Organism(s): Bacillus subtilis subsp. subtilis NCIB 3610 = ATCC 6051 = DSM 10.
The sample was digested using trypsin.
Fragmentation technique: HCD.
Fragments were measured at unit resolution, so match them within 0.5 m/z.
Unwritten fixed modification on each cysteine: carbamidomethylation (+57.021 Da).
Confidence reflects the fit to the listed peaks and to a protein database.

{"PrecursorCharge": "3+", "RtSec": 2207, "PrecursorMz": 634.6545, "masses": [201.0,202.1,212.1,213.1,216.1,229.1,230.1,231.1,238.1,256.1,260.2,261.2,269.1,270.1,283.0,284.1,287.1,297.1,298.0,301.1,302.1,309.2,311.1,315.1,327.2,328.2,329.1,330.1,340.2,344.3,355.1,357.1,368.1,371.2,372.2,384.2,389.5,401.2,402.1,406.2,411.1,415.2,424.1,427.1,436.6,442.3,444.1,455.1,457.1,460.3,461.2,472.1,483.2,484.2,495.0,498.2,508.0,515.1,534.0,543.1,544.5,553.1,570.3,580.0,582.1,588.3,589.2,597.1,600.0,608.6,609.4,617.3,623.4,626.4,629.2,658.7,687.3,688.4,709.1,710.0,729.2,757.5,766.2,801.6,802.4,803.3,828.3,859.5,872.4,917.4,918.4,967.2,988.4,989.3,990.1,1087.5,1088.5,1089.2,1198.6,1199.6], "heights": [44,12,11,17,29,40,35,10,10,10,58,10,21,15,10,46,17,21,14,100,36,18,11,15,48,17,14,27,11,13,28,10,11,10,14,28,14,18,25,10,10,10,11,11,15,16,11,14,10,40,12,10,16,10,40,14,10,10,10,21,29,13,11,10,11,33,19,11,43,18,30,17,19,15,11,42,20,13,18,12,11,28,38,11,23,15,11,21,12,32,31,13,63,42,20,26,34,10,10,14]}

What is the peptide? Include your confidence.
ANDANTVEVADDVKAELK (confident, 99%)

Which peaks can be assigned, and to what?
y2 (260.2), y4 (460.3), y5 (588.3), y6 (687.3), y7 (802.4), y8 (917.4), y9 (988.4), y9(2+) (495.0), y10 (1087.5), y10(2+) (544.5), y12(2+) (658.7), y13(2+) (709.1), y14(2+) (766.2), y15(2+) (801.6), b3 (301.1), y3-18 (371.2), b3-18 (283.0), b4 or y3-17 (372.2), y5-18 or b6-17 (570.3), y4 M+1 (461.2), y7 M+1 (803.3), y9 M+1 (989.3)